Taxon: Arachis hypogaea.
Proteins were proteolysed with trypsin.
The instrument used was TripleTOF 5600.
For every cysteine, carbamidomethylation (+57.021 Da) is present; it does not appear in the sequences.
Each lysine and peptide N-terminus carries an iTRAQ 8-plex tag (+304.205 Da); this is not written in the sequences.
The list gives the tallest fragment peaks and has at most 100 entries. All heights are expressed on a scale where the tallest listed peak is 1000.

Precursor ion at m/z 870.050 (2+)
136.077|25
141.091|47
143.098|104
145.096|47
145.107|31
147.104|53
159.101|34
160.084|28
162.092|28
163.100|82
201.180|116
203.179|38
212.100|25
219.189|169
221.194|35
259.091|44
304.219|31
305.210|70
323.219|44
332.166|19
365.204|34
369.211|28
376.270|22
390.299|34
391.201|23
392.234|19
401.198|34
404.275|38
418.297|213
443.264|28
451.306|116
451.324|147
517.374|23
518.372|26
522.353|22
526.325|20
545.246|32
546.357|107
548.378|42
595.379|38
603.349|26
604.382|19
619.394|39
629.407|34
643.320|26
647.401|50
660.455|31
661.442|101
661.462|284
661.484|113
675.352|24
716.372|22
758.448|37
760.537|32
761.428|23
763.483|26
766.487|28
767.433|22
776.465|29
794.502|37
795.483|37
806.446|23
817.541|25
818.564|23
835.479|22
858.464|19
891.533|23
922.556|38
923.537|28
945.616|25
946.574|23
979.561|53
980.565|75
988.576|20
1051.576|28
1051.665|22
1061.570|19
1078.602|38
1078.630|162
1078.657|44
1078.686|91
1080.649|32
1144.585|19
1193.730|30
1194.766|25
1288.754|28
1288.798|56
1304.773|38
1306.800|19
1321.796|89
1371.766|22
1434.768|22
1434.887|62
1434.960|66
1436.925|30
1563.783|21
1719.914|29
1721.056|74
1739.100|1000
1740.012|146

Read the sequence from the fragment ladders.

Charge 2+ and m/z 870.050 put the neutral mass of the precursor at 1738.085 Da.

The y ions, taken from the C-terminus, build up from water plus a proton (19.018):
y1 451.324: +432.306 = K(+304.21)
y3 661.462: +210.138 = possibly L/I + P
y4 760.537: +99.075 = V
y5 817.541: +57.004 = G
y6 945.616: +128.075 = Q
y8 1193.730: +248.114 = possibly F + T
y9 1321.796: +128.066 = Q
The last y ion falls 417.30 short of MH+, which corresponds to L/I with the terminal +304.21

The b series is read from the N-terminus and starts from a proton (1.007):
b1 418.297: +417.290 = L/I with the terminal +304.21
b2 546.357: +128.060 = Q
b3 647.401: +101.044 = T
b(n) 979.561: +332.160 = an open gap
b(n) 1078.630: +99.069 = V
b(n) 1288.754: +210.124 = possibly L/I + P
Last b ion to MH+ minus water: 432.33 = K(+304.21)

The complement of y 945.616 lies 147.08 from b 647.401: F

So far the sequence reads LQTFQGV<210.124>K, with masses in place of the unread parts. I and L are not distinguished.

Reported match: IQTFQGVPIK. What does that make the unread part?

- PI: calculated 210.137, observed 210.124
Peptide mass: 1738.060 Da (calculated).

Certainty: 0.99
Peak assignments: a1 390.299 | b1 418.297 | y1 451.324 | a2 518.372 | b2 546.357 | b3-H2O 629.407 | b3 647.401 | y3 661.462 | y4 760.537 | b4-H2O 776.465 | y5 817.541 | b5 922.556 | y6 945.616 | b6 979.561 | b7 1078.630 | y8 1193.730 | b9 1288.754 | y9-NH3 1304.773 | y9 1321.796